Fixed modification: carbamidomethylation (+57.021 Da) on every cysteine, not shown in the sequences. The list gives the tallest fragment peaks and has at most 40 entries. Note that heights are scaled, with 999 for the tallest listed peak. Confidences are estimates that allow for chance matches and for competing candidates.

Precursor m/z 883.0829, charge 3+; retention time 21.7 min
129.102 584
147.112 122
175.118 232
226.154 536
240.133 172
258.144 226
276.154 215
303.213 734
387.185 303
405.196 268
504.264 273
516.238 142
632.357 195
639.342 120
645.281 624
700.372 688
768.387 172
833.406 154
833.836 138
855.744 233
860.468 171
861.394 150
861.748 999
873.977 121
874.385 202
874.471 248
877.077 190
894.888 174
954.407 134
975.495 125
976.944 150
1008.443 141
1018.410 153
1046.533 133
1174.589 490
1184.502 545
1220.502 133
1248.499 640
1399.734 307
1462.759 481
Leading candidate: ERTEEPM[+15.9949]ETEPKGAADVEKVEEK (confidence 99%)
Elemental formula: C109H179N29O45S
Backbone bonds with an ion: 13 of 22
Assignments: 129.102: y1-H2O, 147.112: y1, 226.154: int(PK), 258.144: y2-H2O, 276.154: y2, 387.185: y3-H2O, 405.196: y3, 504.264: y4, 516.238: b4, 632.357: y5, 645.281: b5, 700.372: y13(2+), 860.468: y7, 861.748: precursor-CH4SO(3+), 877.077: precursor-H2O(3+), 954.407: b8-CH4SO, 975.495: y8, 1008.443: b18(2+), 1018.410: b8, 1046.533: y9, 1174.589: y11, 1184.502: b10-CH4SO, 1220.502: a10, 1248.499: b10, 1399.734: y13

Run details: Species of origin: Homo sapiens. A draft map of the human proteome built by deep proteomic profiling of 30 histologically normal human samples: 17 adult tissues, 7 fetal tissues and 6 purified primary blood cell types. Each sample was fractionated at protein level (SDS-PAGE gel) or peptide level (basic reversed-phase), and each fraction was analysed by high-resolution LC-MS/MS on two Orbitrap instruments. The sample: clinical group: histologically normal; time: fetal; material: testis; extract: basic reversed-phase peptide fractionation; method: basic reversed-phase fractionation, LTQ Orbitrap Elite; fraction: 14. Protease used: trypsin. Frag. method: HCD.